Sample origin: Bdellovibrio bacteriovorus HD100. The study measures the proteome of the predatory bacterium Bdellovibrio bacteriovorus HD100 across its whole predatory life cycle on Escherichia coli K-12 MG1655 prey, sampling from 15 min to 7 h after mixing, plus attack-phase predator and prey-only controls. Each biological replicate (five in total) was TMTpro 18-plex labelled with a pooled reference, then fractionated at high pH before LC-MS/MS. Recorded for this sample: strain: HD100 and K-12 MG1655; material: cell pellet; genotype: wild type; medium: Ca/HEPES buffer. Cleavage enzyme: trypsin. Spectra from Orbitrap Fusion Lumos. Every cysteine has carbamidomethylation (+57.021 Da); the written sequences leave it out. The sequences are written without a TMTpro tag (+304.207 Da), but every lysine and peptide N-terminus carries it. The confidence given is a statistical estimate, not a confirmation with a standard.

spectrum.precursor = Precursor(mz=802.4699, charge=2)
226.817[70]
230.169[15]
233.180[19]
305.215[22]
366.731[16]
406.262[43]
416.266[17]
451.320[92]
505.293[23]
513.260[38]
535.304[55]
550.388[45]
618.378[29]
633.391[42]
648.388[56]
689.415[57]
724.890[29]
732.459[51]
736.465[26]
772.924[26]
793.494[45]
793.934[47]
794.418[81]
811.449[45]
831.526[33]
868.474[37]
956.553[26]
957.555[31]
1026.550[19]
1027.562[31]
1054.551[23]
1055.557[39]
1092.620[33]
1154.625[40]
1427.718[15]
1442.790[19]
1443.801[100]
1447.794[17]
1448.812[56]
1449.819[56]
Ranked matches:
  TELYGWVK: secure
PTMs: only the fixed ones; Error: -0.9 ppm; Bonds covered: 7 of 7; Neutral mass: 1602.925 Da
Peak identities:
305.215  cleaved tag
406.262  b1
451.320  y1
535.304  b2
550.388  y2
648.388  b3
736.465  y3
793.494  y4
811.449  b4
868.474  b5
956.553  y5
957.555  y5+i
1054.551  b6